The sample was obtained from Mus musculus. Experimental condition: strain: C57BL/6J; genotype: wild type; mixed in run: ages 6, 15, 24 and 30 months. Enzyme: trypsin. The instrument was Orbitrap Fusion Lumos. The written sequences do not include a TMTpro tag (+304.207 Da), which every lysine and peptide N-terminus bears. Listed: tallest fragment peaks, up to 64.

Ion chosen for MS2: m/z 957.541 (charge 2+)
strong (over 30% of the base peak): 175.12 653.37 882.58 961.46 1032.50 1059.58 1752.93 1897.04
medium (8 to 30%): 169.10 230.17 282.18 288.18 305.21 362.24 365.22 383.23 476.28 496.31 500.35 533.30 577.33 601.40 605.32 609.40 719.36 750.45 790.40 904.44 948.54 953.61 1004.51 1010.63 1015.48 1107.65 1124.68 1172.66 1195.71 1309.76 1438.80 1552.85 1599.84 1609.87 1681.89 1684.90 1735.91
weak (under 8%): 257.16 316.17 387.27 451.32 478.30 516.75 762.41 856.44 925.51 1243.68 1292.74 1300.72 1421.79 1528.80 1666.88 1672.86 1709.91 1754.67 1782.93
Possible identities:
- GNENANGAPAITLLVR [99%]
Modifications: only the fixed ones; Theoretical neutral mass: 1913.0655 Da; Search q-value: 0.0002; Residues the ladder does not order: P9-I11, L14-V15
Identified fragments: 169.10 [internal-AP], 175.12 [y1], 257.16 [y2-17], 282.18 [internal-PAI], 305.21 [whole tag], 362.24 [b1], 383.23 [internal-PAIT], 387.27 [y3], 476.28 [b2], 496.31 [internal-PAITL], 500.35 [y4], 577.33 [a3], 601.40 [y5], 605.32 [b3], 609.40 [internal-PAITLL], 719.36 [b4], 762.41 [a5], 790.40 [b5], 882.58 [y8], 904.44 [b6], 948.54 [prec-18^2], 953.61 [y9], 961.46 [b7], 1004.51 [a8], 1010.63 [y10], 1015.48 [b8-17], 1032.50 [b8], 1107.65 [y11-17], 1124.68 [y11], 1195.71 [y12], 1292.74 [y13-17], 1309.76 [y13], 1438.80 [y14], 1552.85 [y15]